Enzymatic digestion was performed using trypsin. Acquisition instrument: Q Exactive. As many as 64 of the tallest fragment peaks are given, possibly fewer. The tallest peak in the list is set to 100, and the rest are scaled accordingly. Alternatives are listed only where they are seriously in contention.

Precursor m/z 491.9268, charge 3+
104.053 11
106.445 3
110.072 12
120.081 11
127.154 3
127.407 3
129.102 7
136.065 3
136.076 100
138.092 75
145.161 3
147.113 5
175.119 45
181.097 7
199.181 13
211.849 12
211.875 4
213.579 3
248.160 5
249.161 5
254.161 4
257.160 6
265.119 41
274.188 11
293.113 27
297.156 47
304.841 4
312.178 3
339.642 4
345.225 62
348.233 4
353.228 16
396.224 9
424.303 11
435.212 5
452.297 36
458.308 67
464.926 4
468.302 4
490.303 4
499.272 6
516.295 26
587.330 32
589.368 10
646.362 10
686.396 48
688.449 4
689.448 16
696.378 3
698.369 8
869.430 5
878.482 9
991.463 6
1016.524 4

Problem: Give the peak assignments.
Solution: y1 (175.119) | y2 (274.188) | y3 (345.225) | y4 (458.308) | b2 (254.161) | b3 (353.228) | b4 (452.297) | b6 (698.369) | b8 (869.430) | y2-NH3 (257.160) | a4 (424.303) | immonium M (104.053)

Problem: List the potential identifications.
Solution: RPVVMDNGM[Oxidation]IAVR, probability 0.98

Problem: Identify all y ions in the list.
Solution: y1, y2, y3 and y4.

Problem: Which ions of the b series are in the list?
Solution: b2, b3, b4, b6 and b8.

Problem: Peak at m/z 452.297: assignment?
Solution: The peak at m/z 452.297 is b4: the first 4 residues (RPVV), charge 1+.